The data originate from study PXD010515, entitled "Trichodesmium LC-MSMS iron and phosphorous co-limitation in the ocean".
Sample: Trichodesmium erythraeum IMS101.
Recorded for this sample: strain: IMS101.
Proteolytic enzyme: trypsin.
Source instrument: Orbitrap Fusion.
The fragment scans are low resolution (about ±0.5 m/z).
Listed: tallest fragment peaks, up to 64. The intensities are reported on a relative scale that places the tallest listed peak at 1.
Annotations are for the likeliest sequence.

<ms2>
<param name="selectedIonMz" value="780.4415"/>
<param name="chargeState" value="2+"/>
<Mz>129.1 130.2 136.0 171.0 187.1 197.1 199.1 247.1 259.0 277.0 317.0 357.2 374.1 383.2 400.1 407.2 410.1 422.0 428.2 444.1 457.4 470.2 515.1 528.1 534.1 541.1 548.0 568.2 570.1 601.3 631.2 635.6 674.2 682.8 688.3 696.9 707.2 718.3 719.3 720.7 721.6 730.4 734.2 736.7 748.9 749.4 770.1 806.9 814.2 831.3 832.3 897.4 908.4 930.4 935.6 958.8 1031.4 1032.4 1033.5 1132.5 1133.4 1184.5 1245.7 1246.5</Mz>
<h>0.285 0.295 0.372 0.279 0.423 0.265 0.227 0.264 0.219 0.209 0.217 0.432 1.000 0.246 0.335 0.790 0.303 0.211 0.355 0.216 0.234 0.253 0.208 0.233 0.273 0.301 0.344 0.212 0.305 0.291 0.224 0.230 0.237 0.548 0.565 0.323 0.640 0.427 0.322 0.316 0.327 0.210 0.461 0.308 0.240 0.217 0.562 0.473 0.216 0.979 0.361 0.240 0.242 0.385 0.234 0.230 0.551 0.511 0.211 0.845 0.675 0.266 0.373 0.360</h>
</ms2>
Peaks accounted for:
| m/z | ion |
|---|---|
| 199.1 | b(2)-17 |
| 374.1 | y(4) |
| 410.1 | b(4)-18 |
| 428.2 | b(4) |
| 631.2 | y(7) |
| 718.3 | y(8) |
| 814.2 | y(9)-17 |
| 831.3 | y(9) |
| 832.3 | y(9) isotope |
| 930.4 | y(10) |
| 1031.4 | y(11) |
| 1132.5 | y(12) |
| 1133.4 | y(12) isotope |
| 1245.7 | y(13) |
| 1246.5 | y(13) isotope |
ID: KSVITTVISAADAAGR
Confidence in the match: confident, 99%
Modified residues: none
Chemical formula: C66H118N20O23
Calculated mass: 1558.8679 Da
Mass error: +0.4 ppm
Share of listed intensity explained: 32%
Cleavages seen: 8 of 15
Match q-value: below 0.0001
Protein: Phycobilisome protein (Tery_0996, Q117F0)
Residues: 2-17
Species: Trichodesmium erythraeum
Measured neutral mass: 1558.868 Da